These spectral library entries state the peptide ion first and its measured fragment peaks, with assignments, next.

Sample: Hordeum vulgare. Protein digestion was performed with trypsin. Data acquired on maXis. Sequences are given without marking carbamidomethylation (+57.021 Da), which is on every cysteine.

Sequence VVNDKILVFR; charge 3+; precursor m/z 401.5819
BEGIN PEAKS
271.176 97
282.108 70
288.205 136
292.139 77
305.163 283 (y2-17)
322.193 179 (y2)
323.132 215
339.204 83
341.149 82
341.178 68
342.217 72
358.174 79 (internal NDK)
367.198 70
404.230 159 (y3-17)
421.258 490 (y3)
429.284 604
454.235 78
458.314 69
472.325 116
474.313 89
529.220 69
532.328 152
534.344 999 (y4)
536.299 92
538.348 93
543.363 167
556.297 191
570.386 119
571.341 144
575.340 77
587.390 80
588.338 72
595.371 192
647.429 591 (y5)
655.367 73
692.423 290
730.393 81
775.526 88 (y6)
779.458 75
845.425 118
END PEAKS
Estimated probability: 99%

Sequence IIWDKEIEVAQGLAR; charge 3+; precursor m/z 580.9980
BEGIN PEAKS
281.148 57
336.201 38
350.221 61
359.242 38 (y3)
382.246 30
395.233 29
413.182 38
416.264 999 (y4)
430.213 35 (internal WDK)
442.278 90
442.311 33
449.289 90
450.273 29
456.240 29
468.292 42
500.275 49 (internal KEIE)
527.292 82 (y5-17)
539.333 248
541.234 84
544.323 400 (y5)
559.254 89 (internal WDKE)
598.339 40 (y6-17)
615.360 416 (y6)
656.383 31 (b5)
659.345 32
672.344 56
697.395 29 (y7-17)
702.404 45
714.429 183 (y7)
735.376 35
785.430 53 (b6)
801.385 56
843.474 95 (y8)
863.480 41
873.471 32
881.495 34
898.518 43 (b7)
900.451 51
956.549 37 (y9)
1027.548 70 (b8)
END PEAKS
Estimated probability: 99%

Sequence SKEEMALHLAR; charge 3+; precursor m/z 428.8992
BEGIN PEAKS
267.155 75
273.137 134
280.217 70
288.205 119
292.134 68
303.181 71
308.211 146
309.170 93
322.189 70 (internal ALH)
327.166 104 (b3-18)
332.130 111 (internal EMA)
345.188 116
345.228 125
352.197 69
359.241 701 (y3)
364.237 78 (internal LHL)
369.194 74
372.125 297 (internal EEM-18)
382.223 67
390.133 128 (internal EEM)
391.152 77
413.217 111
433.223 65
442.298 77
443.162 95
460.220 65
461.177 63
479.272 64 (y4-17)
496.305 999 (y4)
524.336 119
528.279 88
545.337 64
547.298 109
605.314 72
609.387 422 (y5)
676.299 86 (b6)
680.422 272 (y6)
685.310 111
698.402 68
811.469 187 (y7)
END PEAKS
Estimated probability: 99%